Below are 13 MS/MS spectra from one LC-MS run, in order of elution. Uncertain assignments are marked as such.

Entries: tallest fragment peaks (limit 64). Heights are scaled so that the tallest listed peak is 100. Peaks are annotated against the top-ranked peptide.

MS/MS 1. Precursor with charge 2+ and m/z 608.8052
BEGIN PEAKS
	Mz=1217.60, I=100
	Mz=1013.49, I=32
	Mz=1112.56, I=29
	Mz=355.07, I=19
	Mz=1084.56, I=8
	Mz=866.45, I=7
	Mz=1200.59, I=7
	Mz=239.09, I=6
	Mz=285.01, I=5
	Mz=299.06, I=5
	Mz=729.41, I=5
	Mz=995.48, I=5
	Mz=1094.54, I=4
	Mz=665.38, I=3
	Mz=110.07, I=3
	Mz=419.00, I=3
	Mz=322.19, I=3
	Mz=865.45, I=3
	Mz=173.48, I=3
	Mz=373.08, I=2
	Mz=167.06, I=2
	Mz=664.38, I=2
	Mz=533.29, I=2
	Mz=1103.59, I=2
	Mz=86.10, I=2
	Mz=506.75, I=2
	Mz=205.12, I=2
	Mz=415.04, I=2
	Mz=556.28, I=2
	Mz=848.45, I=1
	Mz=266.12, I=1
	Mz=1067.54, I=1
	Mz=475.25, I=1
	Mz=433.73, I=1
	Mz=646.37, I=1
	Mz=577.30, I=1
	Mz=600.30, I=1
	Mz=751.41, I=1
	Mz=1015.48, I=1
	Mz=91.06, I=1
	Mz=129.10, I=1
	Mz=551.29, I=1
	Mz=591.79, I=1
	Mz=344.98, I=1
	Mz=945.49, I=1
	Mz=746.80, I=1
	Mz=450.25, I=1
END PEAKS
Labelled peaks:
| m/z | ion |
|---|---|
| 205.12 | y2 +VS |
| 322.19 | b3 +ALH |
| 450.25 | b4 +Q |
| 551.29 | b5 +T |
| 664.38 | b6 +L |
| 751.41 | b7 +S |
| 865.45 | b8 +N |
| 506.75 | b9^2 +M(ox) |
| 556.28 | b10^2 +V |
| 533.29 | b5-18 |
| 646.37 | b6-18 |
| 1094.54 | b10-17 |
| 86.10 | imm(L/I) |
| 110.07 | imm(H) |
Best hit: ALHQTLSNM(ox)VS (90%)
Monoisotopic mass: 1215.5918 Da
Protein match: Tyrosine-protein phosphatase non-receptor type 13 (PTPN13, Q12923)

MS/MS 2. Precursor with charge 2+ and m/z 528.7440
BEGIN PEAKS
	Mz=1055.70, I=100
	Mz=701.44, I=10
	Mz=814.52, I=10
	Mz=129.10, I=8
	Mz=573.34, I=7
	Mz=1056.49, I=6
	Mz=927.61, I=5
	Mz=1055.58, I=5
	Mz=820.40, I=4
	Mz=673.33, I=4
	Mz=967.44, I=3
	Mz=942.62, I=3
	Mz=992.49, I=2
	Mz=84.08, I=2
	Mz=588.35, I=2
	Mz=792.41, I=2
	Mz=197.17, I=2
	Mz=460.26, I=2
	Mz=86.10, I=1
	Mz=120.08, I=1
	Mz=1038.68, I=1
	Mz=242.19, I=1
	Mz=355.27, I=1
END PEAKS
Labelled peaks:
| m/z | ion |
|---|---|
| 673.33 | b6 |
| 820.40 | b7 +F |
| 967.44 | b8 +M(ox) |
| 86.10 | imm(L/I) |
| 120.08 | imm(F) |
Best hit: RLSDSNFM(ox)A (90%)
Monoisotopic mass: 1055.4706 Da
Protein match: Synapsin-1 (SYN1, P17600)

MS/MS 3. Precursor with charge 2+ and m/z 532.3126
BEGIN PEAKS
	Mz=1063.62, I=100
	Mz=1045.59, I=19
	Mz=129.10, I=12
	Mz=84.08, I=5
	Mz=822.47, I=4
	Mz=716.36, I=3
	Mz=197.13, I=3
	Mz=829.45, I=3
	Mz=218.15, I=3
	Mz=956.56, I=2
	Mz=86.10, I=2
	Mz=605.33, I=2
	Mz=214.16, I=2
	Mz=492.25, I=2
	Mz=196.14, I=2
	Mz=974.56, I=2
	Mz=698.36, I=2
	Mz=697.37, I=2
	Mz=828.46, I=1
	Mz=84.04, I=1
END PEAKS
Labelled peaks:
| m/z | ion |
|---|---|
| 218.15 | y2 +KA |
| 822.47 | y7 |
| 974.56 | b8 |
| 716.36 | b6-17 |
| 828.46 | b7-18 |
| 829.45 | b7-17 |
| 956.56 | b8-18 |
| 214.16 | a2 |
| 1063.62 | prec |
| 84.04 | imm(E-18) |
| 84.08 | imm(K-17) |
| 86.10 | imm(L/I) |
Best hit: QLSEKFIKA (90%)
Monoisotopic mass: 1062.6073 Da
Protein match: DNA topoisomerase 2-alpha (TOP2A, P11388)

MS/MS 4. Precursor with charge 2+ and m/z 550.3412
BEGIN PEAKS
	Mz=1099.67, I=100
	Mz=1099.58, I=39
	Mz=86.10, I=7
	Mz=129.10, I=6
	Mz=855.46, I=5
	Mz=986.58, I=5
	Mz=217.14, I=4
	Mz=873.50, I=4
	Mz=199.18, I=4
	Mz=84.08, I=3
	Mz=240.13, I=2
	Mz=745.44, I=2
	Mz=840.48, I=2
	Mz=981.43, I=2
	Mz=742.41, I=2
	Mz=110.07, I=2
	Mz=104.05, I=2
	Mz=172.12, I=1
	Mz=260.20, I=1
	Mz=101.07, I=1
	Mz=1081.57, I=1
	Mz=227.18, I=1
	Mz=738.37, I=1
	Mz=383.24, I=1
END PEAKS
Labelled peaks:
| m/z | ion |
|---|---|
| 260.20 | y2 +KL |
| 745.44 | y6 |
| 873.50 | y7 +Q |
| 986.58 | y8 +L |
| 227.18 | b2 +LL |
| 840.48 | b7 |
| 199.18 | a2 |
| 1099.67 | prec |
| 84.08 | imm(K-17) |
| 86.10 | imm(L/I) |
| 101.07 | imm(Q) |
Best hit: LLQKEVEKL (90%)
Monoisotopic mass: 1098.6649 Da
Protein match: Shugoshin 2 (SGO2, Q562F6)

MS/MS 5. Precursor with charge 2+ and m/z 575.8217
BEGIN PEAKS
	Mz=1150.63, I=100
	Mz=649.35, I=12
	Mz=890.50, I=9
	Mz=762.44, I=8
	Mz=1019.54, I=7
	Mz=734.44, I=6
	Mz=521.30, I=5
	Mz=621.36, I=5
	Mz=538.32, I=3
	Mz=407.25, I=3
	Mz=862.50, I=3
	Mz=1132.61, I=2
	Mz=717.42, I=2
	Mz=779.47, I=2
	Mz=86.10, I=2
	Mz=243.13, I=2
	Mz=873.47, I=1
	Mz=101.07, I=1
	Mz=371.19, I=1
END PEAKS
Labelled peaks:
| m/z | ion |
|---|---|
| 407.25 | b3 +RLH |
| 521.30 | b4 +N |
| 649.35 | b5 +Q |
| 762.44 | b6 +L |
| 890.50 | b7 +Q |
| 1019.54 | b8 +E |
| 243.13 | y2-18 |
| 371.19 | y3-18 |
| 873.47 | b7-17 |
| 621.36 | a5 |
| 734.44 | a6 |
| 862.50 | a7 |
| 1150.63 | prec |
| 86.10 | imm(L/I) |
| 101.07 | imm(Q) |
Best hit: RLHNQLQEL (99%)
Monoisotopic mass: 1149.6255 Da
Protein match: Kinesin-like protein KIFC1 (KIFC1, Q9BW19)

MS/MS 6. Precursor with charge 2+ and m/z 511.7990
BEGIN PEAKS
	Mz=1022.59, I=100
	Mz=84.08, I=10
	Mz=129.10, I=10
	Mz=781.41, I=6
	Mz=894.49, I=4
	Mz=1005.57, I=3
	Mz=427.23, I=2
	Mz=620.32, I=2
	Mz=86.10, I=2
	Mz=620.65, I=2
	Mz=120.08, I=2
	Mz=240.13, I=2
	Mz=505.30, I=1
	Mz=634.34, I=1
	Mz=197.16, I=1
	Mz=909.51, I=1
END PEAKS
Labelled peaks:
| m/z | ion |
|---|---|
| 505.30 | y5 |
| 634.34 | y6 +E |
| 781.41 | y7 +F |
| 894.49 | y8 +L |
| 1022.59 | prec |
| 84.08 | imm(K-17) |
| 86.10 | imm(L/I) |
| 120.08 | imm(F) |
Best hit: KLFEKSTGL (90%)
Monoisotopic mass: 1021.5808 Da
Protein match: Centromere protein R (ITGB3BP, Q13352)

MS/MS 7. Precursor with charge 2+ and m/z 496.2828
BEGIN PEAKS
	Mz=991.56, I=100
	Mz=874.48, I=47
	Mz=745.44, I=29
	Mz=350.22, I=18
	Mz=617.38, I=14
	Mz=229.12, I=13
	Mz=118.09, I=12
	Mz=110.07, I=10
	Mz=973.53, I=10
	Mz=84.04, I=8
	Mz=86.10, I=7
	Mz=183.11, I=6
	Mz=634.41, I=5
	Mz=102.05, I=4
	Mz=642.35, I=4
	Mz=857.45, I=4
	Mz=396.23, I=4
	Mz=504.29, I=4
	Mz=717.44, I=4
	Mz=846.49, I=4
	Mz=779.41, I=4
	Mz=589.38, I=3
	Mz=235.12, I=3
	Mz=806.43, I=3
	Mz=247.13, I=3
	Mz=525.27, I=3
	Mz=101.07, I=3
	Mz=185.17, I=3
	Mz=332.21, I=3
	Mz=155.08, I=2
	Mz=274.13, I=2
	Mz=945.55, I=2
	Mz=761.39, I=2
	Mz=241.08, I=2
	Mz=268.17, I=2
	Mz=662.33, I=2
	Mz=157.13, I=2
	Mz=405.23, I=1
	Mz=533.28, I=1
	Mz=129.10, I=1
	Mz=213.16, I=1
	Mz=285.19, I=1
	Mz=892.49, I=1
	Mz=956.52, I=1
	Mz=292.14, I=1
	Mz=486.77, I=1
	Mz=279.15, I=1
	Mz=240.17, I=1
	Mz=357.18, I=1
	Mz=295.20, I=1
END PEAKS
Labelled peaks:
| m/z | ion |
|---|---|
| 118.09 | y1 +V |
| 247.13 | y2 +E |
| 642.35 | y6 |
| 779.41 | y7 +H |
| 892.49 | y8 +I |
| 213.16 | b2 +VI |
| 350.22 | b3 +H |
| 504.29 | b5 +PG |
| 617.38 | b6 +L |
| 745.44 | b7 +Q |
| 874.48 | b8 +E |
| 229.12 | y2-18 |
| 357.18 | y3-18 |
| 761.39 | y7-18 |
| 332.21 | b3-18 |
| 857.45 | b8-17 |
| 185.17 | a2 |
| 589.38 | a6 |
| 717.44 | a7 |
| 846.49 | a8 |
| 991.56 | prec |
| 155.08 | PG internal |
| 235.12 | HP internal |
| 268.17 | PGL internal |
| 292.14 | HPG internal |
| 396.23 | PGLQ internal |
| 405.23 | IHPG internal |
| 525.27 | PGLQE internal |
| 84.04 | imm(E-18) |
| 86.10 | imm(L/I) |
| 101.07 | imm(Q) |
| 102.05 | imm(E) |
| 110.07 | imm(H) |
Best hit: VIHPGLQEV (99%)
Monoisotopic mass: 990.5498 Da
Protein match: MAX gene-associated protein (MGA, Q8IWI9)

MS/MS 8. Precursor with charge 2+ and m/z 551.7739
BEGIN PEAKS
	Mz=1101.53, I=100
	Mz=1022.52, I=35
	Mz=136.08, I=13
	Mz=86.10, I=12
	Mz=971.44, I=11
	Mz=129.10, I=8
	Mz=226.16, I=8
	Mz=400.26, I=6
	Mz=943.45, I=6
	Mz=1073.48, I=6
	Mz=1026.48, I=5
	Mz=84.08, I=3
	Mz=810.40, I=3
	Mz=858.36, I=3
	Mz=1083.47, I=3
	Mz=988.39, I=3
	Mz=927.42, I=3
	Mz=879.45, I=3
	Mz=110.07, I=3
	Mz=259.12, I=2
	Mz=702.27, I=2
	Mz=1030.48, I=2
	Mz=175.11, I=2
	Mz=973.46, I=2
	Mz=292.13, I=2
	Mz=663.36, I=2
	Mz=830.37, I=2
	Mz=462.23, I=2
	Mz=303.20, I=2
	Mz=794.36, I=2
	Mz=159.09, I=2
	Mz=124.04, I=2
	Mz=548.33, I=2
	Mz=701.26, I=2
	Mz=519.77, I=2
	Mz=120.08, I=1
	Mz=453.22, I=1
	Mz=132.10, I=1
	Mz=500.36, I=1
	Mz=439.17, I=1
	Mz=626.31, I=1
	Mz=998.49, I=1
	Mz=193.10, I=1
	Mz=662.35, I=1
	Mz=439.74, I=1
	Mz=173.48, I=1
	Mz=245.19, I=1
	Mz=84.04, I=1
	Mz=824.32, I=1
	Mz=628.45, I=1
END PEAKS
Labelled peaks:
| m/z | ion |
|---|---|
| 132.10 | y1 +L |
| 245.19 | y2 +L |
| 858.36 | b7 |
| 971.44 | b8 +L |
| 794.36 | b7-64 |
| 830.37 | a7 |
| 943.45 | a8 |
| 519.77 | prec-64^2 |
| 84.08 | imm(K-17) |
| 86.10 | imm(L/I) |
| 110.07 | imm(H) |
| 159.09 | imm(W) |
Best hit: GM(ox)HKDSWLL (35%)
Probably co-isolated: AGYM(ox)DFPKVG (2+), giving y2 175.11, b3 292.13, y3 303.20, y4 400.26, b4 439.17, y6 662.35, b6 701.26

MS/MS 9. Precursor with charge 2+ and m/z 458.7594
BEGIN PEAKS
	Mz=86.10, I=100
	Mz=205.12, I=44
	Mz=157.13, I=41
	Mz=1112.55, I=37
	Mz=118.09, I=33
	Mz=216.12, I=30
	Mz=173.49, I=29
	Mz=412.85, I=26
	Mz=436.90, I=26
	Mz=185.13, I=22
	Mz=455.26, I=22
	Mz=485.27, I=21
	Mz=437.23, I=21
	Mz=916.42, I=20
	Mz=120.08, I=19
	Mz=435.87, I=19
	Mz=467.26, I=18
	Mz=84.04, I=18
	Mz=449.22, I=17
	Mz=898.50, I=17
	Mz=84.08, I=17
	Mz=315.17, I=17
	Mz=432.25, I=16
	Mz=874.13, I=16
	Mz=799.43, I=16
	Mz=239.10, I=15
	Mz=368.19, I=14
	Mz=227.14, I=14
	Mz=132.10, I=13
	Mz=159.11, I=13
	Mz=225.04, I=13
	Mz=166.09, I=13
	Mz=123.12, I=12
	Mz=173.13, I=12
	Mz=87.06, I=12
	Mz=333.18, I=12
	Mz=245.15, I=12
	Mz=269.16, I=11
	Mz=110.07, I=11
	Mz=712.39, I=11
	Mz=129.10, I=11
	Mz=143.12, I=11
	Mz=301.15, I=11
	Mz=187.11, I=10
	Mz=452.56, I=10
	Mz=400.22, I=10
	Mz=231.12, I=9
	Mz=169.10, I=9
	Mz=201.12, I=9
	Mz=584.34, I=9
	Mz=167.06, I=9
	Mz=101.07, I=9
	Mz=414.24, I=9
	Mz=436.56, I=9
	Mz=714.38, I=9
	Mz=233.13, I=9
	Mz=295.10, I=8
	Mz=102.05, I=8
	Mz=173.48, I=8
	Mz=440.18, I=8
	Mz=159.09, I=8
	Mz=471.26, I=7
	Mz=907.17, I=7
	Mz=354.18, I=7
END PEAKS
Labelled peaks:
| m/z | ion |
|---|---|
| 118.09 | y1 +V |
| 205.12 | y2 +S |
| 333.18 | y3 +Q |
| 432.25 | y4 +V |
| 185.13 | b2 +AL |
| 485.27 | b5 +NSV |
| 584.34 | b6 +V |
| 712.39 | b7 +Q |
| 799.43 | b8 +S |
| 187.11 | y2-18 |
| 315.17 | y3-18 |
| 414.24 | y4-18 |
| 714.38 | y7-18 |
| 368.19 | b4-18 |
| 467.26 | b5-18 |
| 157.13 | a2 |
| 301.15 | NSV internal |
| 400.22 | NSVV internal |
| 84.04 | imm(Q-17) |
| 86.10 | imm(L/I) |
| 87.06 | imm(N) |
| 101.07 | imm(Q) |
Best hit: ALNSVVQSV (99%)
Monoisotopic mass: 915.5025 Da
Protein match: Zinc finger protein 618 (ZNF618, Q5T7W0)

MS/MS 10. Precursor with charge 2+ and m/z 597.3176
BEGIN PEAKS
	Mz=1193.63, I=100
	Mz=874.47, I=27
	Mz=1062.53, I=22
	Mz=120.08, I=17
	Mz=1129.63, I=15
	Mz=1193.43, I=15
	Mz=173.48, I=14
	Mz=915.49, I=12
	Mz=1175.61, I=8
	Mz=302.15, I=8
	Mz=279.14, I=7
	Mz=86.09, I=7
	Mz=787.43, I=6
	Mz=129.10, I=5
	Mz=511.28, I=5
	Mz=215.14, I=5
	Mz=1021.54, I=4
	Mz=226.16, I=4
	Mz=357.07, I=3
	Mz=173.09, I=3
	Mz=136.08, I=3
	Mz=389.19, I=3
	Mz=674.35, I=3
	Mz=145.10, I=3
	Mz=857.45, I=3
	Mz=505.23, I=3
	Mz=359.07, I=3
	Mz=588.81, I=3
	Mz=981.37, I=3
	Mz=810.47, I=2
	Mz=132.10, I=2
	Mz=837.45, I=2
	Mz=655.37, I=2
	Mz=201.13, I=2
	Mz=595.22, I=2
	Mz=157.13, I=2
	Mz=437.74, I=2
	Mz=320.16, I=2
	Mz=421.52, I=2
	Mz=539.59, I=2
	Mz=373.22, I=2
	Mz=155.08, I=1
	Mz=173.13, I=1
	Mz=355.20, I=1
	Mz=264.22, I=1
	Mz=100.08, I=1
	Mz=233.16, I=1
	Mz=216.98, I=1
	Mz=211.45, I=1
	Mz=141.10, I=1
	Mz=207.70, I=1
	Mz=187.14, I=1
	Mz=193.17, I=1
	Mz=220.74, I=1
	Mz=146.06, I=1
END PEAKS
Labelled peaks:
| m/z | ion |
|---|---|
| 132.10 | y1 +L |
| 279.14 | y2 +M(ox) |
| 874.47 | y7 |
| 437.74 | y7^2 |
| 1021.54 | y8 +F |
| 511.28 | y8^2 |
| 173.09 | b2 +AT |
| 320.16 | b3 +F |
| 674.35 | b6 +PKE |
| 787.43 | b7 +I |
| 915.49 | b8 +Q |
| 1062.53 | b9 +M(ox) |
| 215.14 | y2-64 |
| 389.19 | y3-18 |
| 810.47 | y7-64 |
| 857.45 | y7-17 |
| 155.08 | b2-18 |
| 302.15 | b3-18 |
| 145.10 | a2 |
| 1193.63 | prec |
| 355.20 | PKE internal |
| 373.22 | FPK internal |
| 86.09 | imm(L/I) |
| 120.08 | imm(F) |
Best hit: ATFPKEIQM(ox)L (99%)
Monoisotopic mass: 1192.6162 Da

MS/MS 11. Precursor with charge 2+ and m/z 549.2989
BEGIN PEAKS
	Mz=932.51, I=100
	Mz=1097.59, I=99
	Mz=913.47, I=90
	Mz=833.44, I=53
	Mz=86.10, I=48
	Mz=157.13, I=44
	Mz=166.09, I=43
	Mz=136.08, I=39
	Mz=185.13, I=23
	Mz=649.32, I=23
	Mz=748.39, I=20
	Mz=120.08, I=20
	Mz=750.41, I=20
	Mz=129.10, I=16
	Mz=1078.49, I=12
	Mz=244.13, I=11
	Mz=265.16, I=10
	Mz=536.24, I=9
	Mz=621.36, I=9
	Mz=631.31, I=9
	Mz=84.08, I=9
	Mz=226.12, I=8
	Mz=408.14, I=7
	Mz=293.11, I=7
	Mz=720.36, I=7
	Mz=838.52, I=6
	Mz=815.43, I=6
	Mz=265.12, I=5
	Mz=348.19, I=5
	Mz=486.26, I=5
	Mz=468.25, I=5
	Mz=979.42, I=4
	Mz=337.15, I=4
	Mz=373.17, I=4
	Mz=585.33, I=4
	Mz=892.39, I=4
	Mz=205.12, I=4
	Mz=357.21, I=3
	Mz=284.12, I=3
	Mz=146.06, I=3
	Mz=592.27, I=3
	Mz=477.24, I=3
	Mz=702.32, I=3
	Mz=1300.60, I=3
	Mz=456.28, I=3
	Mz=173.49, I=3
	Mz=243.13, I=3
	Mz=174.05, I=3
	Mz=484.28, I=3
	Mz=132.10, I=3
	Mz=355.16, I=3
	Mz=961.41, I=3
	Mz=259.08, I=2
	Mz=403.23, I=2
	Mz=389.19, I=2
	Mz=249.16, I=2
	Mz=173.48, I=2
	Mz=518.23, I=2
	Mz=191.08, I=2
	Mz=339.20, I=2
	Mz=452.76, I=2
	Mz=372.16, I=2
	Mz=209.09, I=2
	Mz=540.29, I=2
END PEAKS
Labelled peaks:
| m/z | ion |
|---|---|
| 166.09 | y1 +F |
| 265.16 | y2 +V |
| 621.36 | y5 +DKI |
| 750.41 | y6 +E |
| 913.47 | y7 +Y |
| 185.13 | b2 +AL |
| 348.19 | b3 +Y |
| 477.24 | b4 +E |
| 592.27 | b5 +D |
| 720.36 | b6 +K |
| 833.44 | b7 +I |
| 932.51 | b8 +V |
| 815.43 | b7-18 |
| 157.13 | a2 |
| 540.29 | prec-18^2 |
| 1097.59 | prec |
| 244.13 | DK internal |
| 265.12 | YE-28 internal |
| 293.11 | YE internal |
| 355.16 | EDK-18 internal |
| 357.21 | DKI internal |
| 373.17 | EDK internal |
| 408.14 | YED internal |
| 456.28 | DKIV internal |
| 486.26 | EDKI internal |
| 536.24 | YEDK internal |
| 84.08 | imm(K-17) |
| 86.10 | imm(L/I) |
| 120.08 | imm(F) |
| 136.08 | imm(Y) |
Best hit: ALYEDKIVF (99%)
Monoisotopic mass: 1096.5805 Da
Protein match: Zinc transporter ZIP10 (SLC39A10, Q9ULF5)

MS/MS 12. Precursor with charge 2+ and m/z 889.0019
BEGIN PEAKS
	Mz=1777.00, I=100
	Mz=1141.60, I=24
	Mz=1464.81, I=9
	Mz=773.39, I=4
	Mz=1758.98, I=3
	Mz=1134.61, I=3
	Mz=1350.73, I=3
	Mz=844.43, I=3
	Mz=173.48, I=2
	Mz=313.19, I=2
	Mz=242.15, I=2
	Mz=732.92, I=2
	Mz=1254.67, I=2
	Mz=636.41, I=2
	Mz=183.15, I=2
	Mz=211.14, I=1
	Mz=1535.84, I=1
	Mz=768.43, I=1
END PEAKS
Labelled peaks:
| m/z | ion |
|---|---|
| 773.39 | y8 |
| 844.43 | y9 +A |
| 1141.60 | y12 +PSL |
| 1254.67 | y13 +L |
| 1464.81 | y15 +PL |
| 732.92 | y15^2 |
| 1535.84 | y16 +A |
| 768.43 | y16^2 |
| 242.15 | b2 +QL |
| 313.19 | b3 +A |
| 636.41 | b6 +PLL |
| 1350.73 | y14-17 |
| 1777.00 | prec |
Best hit: QLAPLLPSLAPSSARQGA (90%)
Monoisotopic mass: 1775.9894 Da
Protein match: Heterogeneous nuclear ribonucleoprotein D-like (HNRNPDL, O14979)

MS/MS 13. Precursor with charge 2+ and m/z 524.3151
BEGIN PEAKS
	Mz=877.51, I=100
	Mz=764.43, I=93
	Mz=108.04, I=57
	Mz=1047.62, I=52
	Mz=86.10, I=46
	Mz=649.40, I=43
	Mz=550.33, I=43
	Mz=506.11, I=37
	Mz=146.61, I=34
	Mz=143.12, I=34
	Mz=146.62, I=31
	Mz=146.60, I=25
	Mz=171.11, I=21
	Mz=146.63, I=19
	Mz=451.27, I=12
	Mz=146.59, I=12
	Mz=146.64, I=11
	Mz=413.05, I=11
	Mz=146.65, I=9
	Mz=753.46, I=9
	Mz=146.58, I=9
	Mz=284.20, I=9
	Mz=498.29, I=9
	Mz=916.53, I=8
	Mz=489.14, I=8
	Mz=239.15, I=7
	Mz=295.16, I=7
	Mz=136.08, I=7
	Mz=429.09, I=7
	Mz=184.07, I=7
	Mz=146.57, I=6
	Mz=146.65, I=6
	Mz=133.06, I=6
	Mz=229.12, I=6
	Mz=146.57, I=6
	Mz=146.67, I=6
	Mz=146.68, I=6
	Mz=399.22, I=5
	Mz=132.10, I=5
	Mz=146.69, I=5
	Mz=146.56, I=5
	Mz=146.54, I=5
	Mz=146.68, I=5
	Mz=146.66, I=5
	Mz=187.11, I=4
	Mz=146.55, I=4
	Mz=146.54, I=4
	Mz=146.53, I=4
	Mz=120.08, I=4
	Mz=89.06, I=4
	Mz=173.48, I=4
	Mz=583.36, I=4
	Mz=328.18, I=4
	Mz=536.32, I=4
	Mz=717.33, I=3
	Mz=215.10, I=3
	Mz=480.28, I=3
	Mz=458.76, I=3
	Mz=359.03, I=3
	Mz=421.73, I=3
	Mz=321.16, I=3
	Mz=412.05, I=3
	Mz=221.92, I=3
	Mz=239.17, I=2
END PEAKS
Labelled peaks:
| m/z | ion |
|---|---|
| 132.10 | y1 +L |
| 295.16 | y2 +Y |
| 451.27 | y3 +R |
| 550.33 | y4 +V |
| 649.40 | y5 +V |
| 764.43 | y6 +D |
| 877.51 | y7 +L |
| 171.11 | b2 +GI |
| 284.20 | b3 +L |
| 399.22 | b4 +D |
| 498.29 | b5 +V |
| 753.46 | b7 +VR |
| 916.53 | b8 +Y |
| 458.76 | b8^2 |
| 480.28 | b5-18 |
| 143.12 | a2 |
| 1047.62 | prec |
| 187.11 | DV-28 internal |
| 215.10 | DV internal |
| 229.12 | LD internal |
| 328.18 | LDV internal |
| 86.10 | imm(L/I) |
| 136.08 | imm(Y) |
Best hit: GILDVVRYL (99%)
Monoisotopic mass: 1046.6124 Da
Protein match: Death-associated protein kinase 1 (DAPK1, P53355)

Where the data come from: organism=Homo sapiens. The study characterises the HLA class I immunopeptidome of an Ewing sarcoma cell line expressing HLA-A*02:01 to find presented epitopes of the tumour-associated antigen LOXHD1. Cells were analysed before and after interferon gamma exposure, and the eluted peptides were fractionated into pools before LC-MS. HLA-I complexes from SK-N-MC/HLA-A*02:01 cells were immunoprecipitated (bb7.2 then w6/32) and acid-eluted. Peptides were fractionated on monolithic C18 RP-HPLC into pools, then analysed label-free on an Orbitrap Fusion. Conditions of this sample: run type: fraction series; strain: SK-N-MC expressing HLA-A*02:01; material: cells; health: Ewing sarcoma; treatment: untreated; extract: HLA class I peptides (bb7.2 immunoprecipitation); fraction: 7. The spectra come from peptides that were not subjected to protease digestion. The data come from Orbitrap Fusion.